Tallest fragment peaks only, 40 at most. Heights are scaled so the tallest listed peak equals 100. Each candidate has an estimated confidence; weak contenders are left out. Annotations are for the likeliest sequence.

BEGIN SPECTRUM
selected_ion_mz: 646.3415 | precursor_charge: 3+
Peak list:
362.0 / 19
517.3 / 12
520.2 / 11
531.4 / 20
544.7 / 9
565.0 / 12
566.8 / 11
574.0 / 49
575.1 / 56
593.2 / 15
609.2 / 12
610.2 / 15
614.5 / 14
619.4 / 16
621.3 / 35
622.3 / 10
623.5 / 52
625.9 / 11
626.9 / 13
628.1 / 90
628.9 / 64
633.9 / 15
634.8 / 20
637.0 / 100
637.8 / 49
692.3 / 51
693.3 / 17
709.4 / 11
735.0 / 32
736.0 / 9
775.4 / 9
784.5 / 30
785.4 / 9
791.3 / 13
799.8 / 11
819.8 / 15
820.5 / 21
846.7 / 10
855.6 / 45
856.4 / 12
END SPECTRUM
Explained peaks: 517.3 = b10++; 520.2 = y4; 566.8 = y10++; 574.0 = b11++; 614.5 = b12-H2O++; 621.3 = y5; 622.3 = y5 isotope; 623.5 = b12++; 692.3 = y6; 693.3 = y6 isotope; 709.4 = b14++; 735.0 = y13++; 784.5 = y14++; 791.3 = y7; 819.8 = y15++; 855.6 = y16++
Top candidate: LNAAVAQHLDLVATDTER, probability 0.99
Monoisotopic mass: 1936.0014 Da; Error: +0.7 ppm; Share of listed intensity explained: 40%; Backbone bonds with an ion: 10 of 17; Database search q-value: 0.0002; From protein: Uncharacterized protein (CHLRE_07g324000v5, A0A2K3DJ82); Protein positions: 1781-1798; Taxon: Chlamydomonas reinhardtii; Residues whose order the peaks leave open: L1-N2, A6-H8, L9-D10, D15-R18

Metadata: Sampled organism(s): Chlamydomonas reinhardtii. The sample: run type: fraction series; strain: UTEX 2337 (cell wall-less); material: whole cells; extract: nuclear extract (CelLytic PN kit); method: size exclusion fractionation (BioSep-SEC-s4000), Orbitrap Fusion; fraction: 14. The peptides come from proteins digested with trypsin. The fragment scans are low resolution (about ±0.5 m/z).